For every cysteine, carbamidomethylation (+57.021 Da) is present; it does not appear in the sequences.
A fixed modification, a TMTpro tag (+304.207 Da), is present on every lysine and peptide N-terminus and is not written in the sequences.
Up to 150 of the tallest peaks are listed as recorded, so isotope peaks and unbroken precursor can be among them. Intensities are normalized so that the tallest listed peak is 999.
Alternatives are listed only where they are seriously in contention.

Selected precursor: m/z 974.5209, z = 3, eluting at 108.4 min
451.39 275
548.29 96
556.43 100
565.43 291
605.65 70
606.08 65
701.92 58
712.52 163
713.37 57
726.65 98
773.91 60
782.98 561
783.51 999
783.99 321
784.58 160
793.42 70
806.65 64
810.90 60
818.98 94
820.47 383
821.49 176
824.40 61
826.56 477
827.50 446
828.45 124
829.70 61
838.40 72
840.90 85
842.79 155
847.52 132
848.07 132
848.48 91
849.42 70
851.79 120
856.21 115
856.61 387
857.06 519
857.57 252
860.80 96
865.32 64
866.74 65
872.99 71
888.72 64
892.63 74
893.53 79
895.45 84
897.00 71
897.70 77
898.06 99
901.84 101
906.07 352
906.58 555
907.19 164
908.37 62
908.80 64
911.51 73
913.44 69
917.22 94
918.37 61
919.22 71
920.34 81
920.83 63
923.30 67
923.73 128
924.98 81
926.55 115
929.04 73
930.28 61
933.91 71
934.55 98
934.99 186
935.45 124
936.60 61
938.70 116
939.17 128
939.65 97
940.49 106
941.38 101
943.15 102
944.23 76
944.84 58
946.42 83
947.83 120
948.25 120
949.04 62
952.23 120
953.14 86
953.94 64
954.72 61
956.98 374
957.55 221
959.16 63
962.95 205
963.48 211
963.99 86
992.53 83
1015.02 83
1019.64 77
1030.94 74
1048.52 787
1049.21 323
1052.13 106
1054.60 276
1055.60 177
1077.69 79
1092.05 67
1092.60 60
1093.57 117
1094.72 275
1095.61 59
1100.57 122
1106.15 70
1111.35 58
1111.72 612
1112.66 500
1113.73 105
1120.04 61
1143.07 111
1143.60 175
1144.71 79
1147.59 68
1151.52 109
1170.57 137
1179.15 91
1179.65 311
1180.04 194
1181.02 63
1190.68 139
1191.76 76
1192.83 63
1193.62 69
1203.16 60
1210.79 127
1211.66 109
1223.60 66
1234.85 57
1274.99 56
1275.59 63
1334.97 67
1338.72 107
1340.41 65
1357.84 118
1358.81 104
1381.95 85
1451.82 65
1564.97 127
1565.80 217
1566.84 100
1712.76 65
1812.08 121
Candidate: VEGTEPTTAFNLFVGNLN[+0.9840]FNK
Confidence: 50%
Lower-ranked matches: VEGTEPTTAFNLFVGN[+0.9840]LNFNK [40%]
Protein match: Nucleolin (NCL, P19338)
Protein positions: 298-318
Assignments for the leading candidate: y1 (451.39) | y2 (565.43) | y3 (712.52) | y4 (827.50) | y5 (940.49) | y6 (1054.60) | y7 (1111.72) | y7++ (556.43) | y8 (1210.79) | y9 (1357.84) | y12++ (866.74) | b5 (820.47) | b9 (1190.68) | b11 (1451.82) | b11++ (726.65) | b12 (1564.97) | b12++ (782.98) | b13++ (856.61) | b14++ (906.07) | b15++ (934.55) | b17++ (1048.52) | b19++ (1179.15) | b12-H2O++ (773.91) | b13-H2O++ (847.52) | b14-H2O++ (897.00) | y3 isotope (713.37) | b5 isotope (821.49) | y4 isotope (828.45) | y6 isotope (1055.60) | y7 isotope (1112.66) | b9 isotope (1191.76) | y8 isotope (1211.66) | y9 isotope (1358.81)

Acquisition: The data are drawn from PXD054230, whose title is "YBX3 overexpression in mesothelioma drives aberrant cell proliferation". The sample was taken from Homo sapiens. Digestion protease: trypsin. The mass spectrometer used was Orbitrap Fusion Lumos, with CID as the fragmentation method. Expect fragment mass errors of up to 0.5 m/z.